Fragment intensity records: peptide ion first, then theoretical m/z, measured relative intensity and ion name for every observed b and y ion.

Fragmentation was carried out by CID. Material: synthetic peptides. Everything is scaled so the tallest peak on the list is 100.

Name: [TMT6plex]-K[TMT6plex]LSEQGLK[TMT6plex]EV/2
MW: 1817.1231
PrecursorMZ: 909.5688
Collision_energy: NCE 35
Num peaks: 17
559.816 5 y8++
587.428 26 b1
604.387 12 y3
700.512 11 b2
717.471 4 y4
774.492 15 y5
786.508 63 b8++
787.544 9 b3
851.029 100 b9++
902.551 2 y6
916.587 12 b4
1031.593 7 y7
1044.645 10 b5
1101.667 6 b6
1118.625 16 y8
1214.751 12 b7
1231.710 28 y9

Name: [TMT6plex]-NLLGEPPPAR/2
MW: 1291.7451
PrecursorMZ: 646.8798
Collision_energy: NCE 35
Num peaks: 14
343.209 1 y3
344.213 7 b1
440.262 2 y4
457.297 10 b2
537.314 100 y5
570.381 13 b3
627.403 8 b4
723.378 8 y7
756.445 91 b5
836.462 7 y8
853.498 3 b6
949.547 3 y9
950.551 3 b7
1118.641 2 b9

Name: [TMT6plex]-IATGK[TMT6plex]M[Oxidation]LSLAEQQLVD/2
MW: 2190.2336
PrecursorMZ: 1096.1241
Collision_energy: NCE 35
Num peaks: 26
343.254 2 b1
414.291 3 b2
515.339 3 b3
602.314 1 y5
638.889 3 b8++
695.431 4 b9++
731.357 11 y6
795.470 17 b11++
859.500 29 b12++
915.478 4 y8
923.529 100 b13++
925.001 7 y15++
929.618 6 b5
980.071 83 b14++
1002.510 1 y9
1029.605 78 b15++
1076.654 3 b6
1189.738 6 b7
1276.770 5 b8
1389.854 8 b9
1460.891 7 b10
1589.934 7 b11
1676.909 1 y13
1717.992 3 b12
1777.957 1 y14
1848.994 2 y15

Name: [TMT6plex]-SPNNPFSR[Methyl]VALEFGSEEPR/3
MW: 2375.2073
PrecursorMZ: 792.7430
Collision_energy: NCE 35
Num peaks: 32
272.172 23 y2
317.202 6 b1
401.214 3 y3
528.298 2 b3
532.256 1 y9++
572.309 5 b8++
617.289 2 y5
621.843 2 b9++
642.341 11 b4
657.362 3 b10++
674.310 5 y6
713.904 4 b11++
745.884 1 y13++
778.425 8 b12++
821.379 12 y7
851.959 6 b13++
867.944 5 y15++
880.470 6 b14++
886.462 4 b6
923.986 7 b15++
924.966 4 y16++
950.421 7 y8
973.494 5 b7
981.987 1 y17++
988.507 35 b16++
1030.513 34 y18++
1053.029 100 b17++
1063.505 5 y9
1101.555 6 b18++
1134.543 7 y10
1233.611 5 y11
1426.800 1 b11

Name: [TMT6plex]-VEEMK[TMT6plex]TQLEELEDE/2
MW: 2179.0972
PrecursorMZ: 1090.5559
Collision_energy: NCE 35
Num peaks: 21
458.281 4 b2
587.324 6 b3
652.868 9 b7++
709.410 9 b8++
718.364 3 b4
731.877 2 y10++
773.931 25 b9++
838.453 65 b10++
894.995 20 b11++
959.516 47 b12++
1017.029 100 b13++
1075.622 3 b5
1176.670 3 b6
1304.728 5 b7
1417.812 4 b8
1462.747 2 y10
1546.855 3 b9
1593.788 3 y11
1675.898 2 b10
1722.831 1 y12
1851.873 2 y13

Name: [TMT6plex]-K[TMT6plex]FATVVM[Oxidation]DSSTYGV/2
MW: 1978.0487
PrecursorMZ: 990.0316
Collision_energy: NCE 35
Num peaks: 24
338.171 2 y3
439.219 5 y4
587.428 12 b1
613.283 3 y6
626.380 11 b7++
683.894 100 b8++
727.410 40 b9++
728.310 9 y7
734.497 9 b2
770.926 22 b10++
805.534 15 b3
821.450 55 b11++
875.345 6 y8
902.981 51 b12++
906.581 18 b4
931.492 85 b13++
974.414 3 y9
1005.650 31 b5
1073.482 2 y10
1104.718 35 b6
1251.754 9 b7
1366.781 8 b8
1453.812 5 b9
1540.844 3 b10

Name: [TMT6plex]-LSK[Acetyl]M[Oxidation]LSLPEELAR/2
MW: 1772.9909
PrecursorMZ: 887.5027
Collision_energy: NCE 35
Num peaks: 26
343.254 24 b1
357.693 1 y6++
359.240 22 y3
430.286 14 b2
488.283 37 y4
600.392 29 b3
617.325 2 y5
708.386 2 b10++
714.378 100 y6
716.379 7 y12++
747.427 17 b4
764.928 4 b11++
800.447 3 b12++
827.462 22 y7
860.511 17 b5
914.494 39 y8
947.543 17 b6
1027.578 24 y9
1060.627 57 b7
1174.614 14 y10
1286.723 16 b9
1344.719 6 y11
1415.765 15 b10
1431.751 30 y12
1528.849 5 b11
1599.886 9 b12

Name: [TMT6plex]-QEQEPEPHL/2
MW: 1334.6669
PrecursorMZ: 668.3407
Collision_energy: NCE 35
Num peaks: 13
269.161 7 y2
358.229 2 b1
366.214 38 y3
487.271 7 b2
592.309 21 y5
602.793 60 b8++
615.330 6 b3
744.373 54 b4
841.425 3 b5
849.410 1 y7
970.468 100 b6
978.453 1 y8
1067.521 5 b7

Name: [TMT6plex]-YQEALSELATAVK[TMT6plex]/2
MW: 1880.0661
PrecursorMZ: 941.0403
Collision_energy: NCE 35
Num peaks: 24
376.276 89 y1
393.234 27 b1
475.344 52 y2
521.292 37 b2
546.381 43 y3
647.429 60 y4
650.335 77 b3
718.466 61 y5
721.372 98 b4
831.550 52 y6
834.456 100 b5
921.488 35 b6
960.593 29 y7
1047.625 88 y8
1050.531 82 b7
1160.709 50 y9
1163.615 75 b8
1231.746 53 y10
1234.652 70 b9
1335.699 30 b10
1360.788 27 y11
1406.736 12 b11
1488.847 26 y12
1505.805 42 b12

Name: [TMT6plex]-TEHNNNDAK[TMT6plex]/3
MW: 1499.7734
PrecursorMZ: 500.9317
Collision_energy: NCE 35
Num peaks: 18
299.163 9 b3++
338.695 2 y4++
356.185 49 b4++
376.276 42 y1
395.716 4 y5++
413.206 74 b5++
447.313 88 y2
452.738 16 y6++
460.260 11 b2
470.228 53 b6++
521.267 4 y7++
527.741 100 b7++
562.340 39 y3
563.260 32 b8++
597.319 42 b3
676.383 33 y4
711.362 9 b4
790.426 16 y5

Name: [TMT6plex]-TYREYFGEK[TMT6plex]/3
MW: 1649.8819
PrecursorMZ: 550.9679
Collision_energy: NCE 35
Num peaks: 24
188.642 3 y1++
325.695 24 b3++
331.218 8 b1
355.208 3 y4++
376.276 76 y1
390.216 26 b4++
436.739 1 y5++
471.748 11 b5++
494.281 12 b2
501.261 2 y6++
505.318 25 y2
562.340 100 y3
573.793 8 b7++
579.311 4 y7++
638.314 49 b8++
650.382 2 b3
660.843 21 y8++
709.408 46 y4
779.425 2 b4
872.472 18 y5
942.488 3 b5
1001.514 8 y6
1089.557 2 b6
1275.621 2 b8

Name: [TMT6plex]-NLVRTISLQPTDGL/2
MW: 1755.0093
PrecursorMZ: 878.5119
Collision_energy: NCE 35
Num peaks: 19
344.213 1 b1
457.297 1 b2
502.251 12 y5
556.366 2 b3
563.861 2 b8++
627.890 16 b9++
630.309 1 y6
676.417 2 b10++
712.467 2 b4
726.940 6 b11++
784.454 100 b12++
813.514 11 b5
926.598 4 b6
1013.630 2 b7
1126.715 9 b8
1200.658 2 y11
1254.773 26 b9
1299.727 1 y12
1412.811 1 y13

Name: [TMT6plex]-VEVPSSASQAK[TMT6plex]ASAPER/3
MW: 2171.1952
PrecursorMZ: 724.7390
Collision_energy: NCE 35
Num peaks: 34
329.239 16 b1
401.214 16 y3
458.281 67 b2
472.251 9 y4
494.293 6 y7++
529.811 18 y8++
557.350 60 b3
559.283 15 y5
593.841 9 y9++
630.321 18 y6
637.357 13 y10++
654.402 1 b4
672.875 12 y11++
716.391 4 y12++
741.434 3 b5
759.907 4 y13++
771.948 33 b11++
807.467 19 b12++
808.434 76 y14++
828.466 4 b6
850.983 34 b13++
857.968 60 y15++
886.501 64 b14++
899.504 6 b7
922.489 69 y16++
986.536 9 b8
987.578 10 y7
999.549 100 b16++
1058.616 10 y8
1114.594 3 b9
1185.631 3 b10
1186.674 4 y9
1273.706 3 y10
1615.860 6 y14